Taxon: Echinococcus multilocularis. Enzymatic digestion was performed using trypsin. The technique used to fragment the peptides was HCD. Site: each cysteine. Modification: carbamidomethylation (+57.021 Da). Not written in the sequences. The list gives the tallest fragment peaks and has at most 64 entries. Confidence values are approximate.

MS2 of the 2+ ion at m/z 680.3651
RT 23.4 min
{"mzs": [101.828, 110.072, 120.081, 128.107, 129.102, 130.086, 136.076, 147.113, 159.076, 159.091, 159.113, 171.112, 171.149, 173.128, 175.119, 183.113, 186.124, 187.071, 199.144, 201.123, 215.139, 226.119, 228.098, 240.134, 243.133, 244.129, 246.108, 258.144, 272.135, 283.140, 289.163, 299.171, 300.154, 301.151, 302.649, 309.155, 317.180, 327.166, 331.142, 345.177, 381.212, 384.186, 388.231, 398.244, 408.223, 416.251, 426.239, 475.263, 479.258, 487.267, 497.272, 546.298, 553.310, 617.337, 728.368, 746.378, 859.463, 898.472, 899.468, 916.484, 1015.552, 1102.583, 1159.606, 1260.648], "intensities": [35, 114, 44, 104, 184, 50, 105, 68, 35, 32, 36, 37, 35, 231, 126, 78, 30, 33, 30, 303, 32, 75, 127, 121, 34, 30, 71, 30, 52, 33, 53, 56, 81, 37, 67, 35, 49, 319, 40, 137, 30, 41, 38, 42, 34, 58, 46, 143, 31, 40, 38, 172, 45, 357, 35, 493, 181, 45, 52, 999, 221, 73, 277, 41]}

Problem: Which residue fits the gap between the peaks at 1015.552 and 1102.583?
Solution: The gap is 87.031, which matches serine (S), residue mass 87.032.

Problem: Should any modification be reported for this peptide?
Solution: No reportable modification.

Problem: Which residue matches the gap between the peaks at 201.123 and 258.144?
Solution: The distance between the peaks is 57.021, which fits the residue mass of glycine (G), 57.021.

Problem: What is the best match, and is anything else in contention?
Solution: VTGSVGLEAASVNR (high)

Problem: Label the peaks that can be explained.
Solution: y1 = 175.119, y2 = 289.163, y3 = 388.231, y4 = 475.263, y5 = 546.298, y6 = 617.337, y7 = 746.378, y8 = 859.463, y9 = 916.484, y10 = 1015.552, y11 = 1102.583, y12 = 1159.606, y13 = 1260.648, b2 = 201.123, b3 = 258.144, b4 = 345.177, y2-NH3 = 272.135, y7-H2O = 728.368, y9-H2O = 898.472, b2-H2O = 183.113, b3-H2O = 240.134, b4-H2O = 327.166, b5-H2O = 426.239, a2 = 173.128, a4 = 317.180, int. TG = 159.076, int. GL = 171.112, int. LE-CO = 215.139, int. GSV-H2O = 226.119, int. TGS-H2O = 228.098, int. LE = 243.133, int. GSV = 244.129, int. TGS = 246.108, int. SVN-H2O = 283.140, int. GLE = 300.154, int. SVN = 301.151

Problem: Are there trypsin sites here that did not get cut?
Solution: Missed cleavages: none.

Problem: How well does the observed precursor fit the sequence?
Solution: Theory gives m/z 680.3650; the error is then +0.2 ppm.